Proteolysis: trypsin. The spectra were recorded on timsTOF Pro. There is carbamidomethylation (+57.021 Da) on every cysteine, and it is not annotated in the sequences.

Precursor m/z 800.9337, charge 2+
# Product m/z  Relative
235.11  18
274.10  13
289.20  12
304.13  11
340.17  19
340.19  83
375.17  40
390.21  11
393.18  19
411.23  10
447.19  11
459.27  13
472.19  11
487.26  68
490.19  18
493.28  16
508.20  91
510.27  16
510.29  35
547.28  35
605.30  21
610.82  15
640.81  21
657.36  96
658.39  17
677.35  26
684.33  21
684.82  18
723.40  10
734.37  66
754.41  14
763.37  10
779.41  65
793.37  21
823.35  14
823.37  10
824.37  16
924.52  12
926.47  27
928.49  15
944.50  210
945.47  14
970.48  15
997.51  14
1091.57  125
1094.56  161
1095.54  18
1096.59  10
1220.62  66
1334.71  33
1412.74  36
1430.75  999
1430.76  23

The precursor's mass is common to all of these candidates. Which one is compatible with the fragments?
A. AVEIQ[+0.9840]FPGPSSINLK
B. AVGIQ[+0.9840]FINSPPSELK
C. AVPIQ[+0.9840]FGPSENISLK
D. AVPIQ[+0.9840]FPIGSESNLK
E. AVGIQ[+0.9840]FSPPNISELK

D: AVPIQ[+0.9840]FPIGSESNLK. How many b and y ions does each candidate match? 1 for A, 1 for B, 7 for C, 11 for D and 1 for E.

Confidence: secure
Peak labels:
- 274.10: internal GSE
- 340.19: internal PIQ[+0.9840]
- 487.26: internal PIQ[+0.9840]F
- 510.29: b5
- 610.82: y11++
- 657.36: b6
- 677.35: y6
- 734.37: y7
- 754.41: b7
- 924.52: b9
- 944.50: y9
- 1091.57: y10
- 1220.62: y11
- 1412.74: y13-H2O
- 1430.75: y13